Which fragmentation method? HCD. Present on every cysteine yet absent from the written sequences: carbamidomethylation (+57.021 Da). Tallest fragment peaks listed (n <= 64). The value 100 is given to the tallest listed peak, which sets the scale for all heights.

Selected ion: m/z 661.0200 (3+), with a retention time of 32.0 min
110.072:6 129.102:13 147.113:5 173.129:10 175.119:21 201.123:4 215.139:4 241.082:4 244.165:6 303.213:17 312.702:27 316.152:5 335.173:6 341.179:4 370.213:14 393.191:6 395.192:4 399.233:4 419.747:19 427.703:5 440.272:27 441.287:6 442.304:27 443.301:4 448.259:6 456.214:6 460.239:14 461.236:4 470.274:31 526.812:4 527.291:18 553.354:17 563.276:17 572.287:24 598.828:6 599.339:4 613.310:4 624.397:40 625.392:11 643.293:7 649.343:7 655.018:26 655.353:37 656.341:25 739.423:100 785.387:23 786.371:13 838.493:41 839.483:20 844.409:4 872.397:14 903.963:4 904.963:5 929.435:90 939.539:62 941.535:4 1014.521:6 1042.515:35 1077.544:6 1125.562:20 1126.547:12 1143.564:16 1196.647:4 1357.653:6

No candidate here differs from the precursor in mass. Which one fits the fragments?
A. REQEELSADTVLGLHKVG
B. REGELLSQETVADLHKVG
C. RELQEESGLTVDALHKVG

(C)
b and y ions matched in the spectrum: 7 for A, 13 for B and 22 for C.

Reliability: 99%
Annotation:
739.423,y7
929.435,b8
939.539,y9
838.493,y8
655.353,parent-NH3^3
1042.515,b9
470.274,y9^2
655.018,parent-H2O^3
656.341,b5
572.287,b10^2
785.387,b6
1125.562,b10-H2O
419.747,y8^2
527.291,b4
553.354,y5
563.276,b10-H2O^2
1143.564,b10
370.213,y7^2
872.397,b7
1126.547,b10-NH3
173.129,internal-TV-CO
110.072,imm. H
456.214,b8-H2O^2
1014.521,a9
1357.653,b12
393.191,b6^2
598.828,y12^2
316.152,internal-TVD
427.703,b7-H2O^2
903.963,b16^2
526.812,y10^2
201.123,internal-TV
1196.647,y12
215.139,internal-LT
399.233,b3
613.310,b11-NH3^2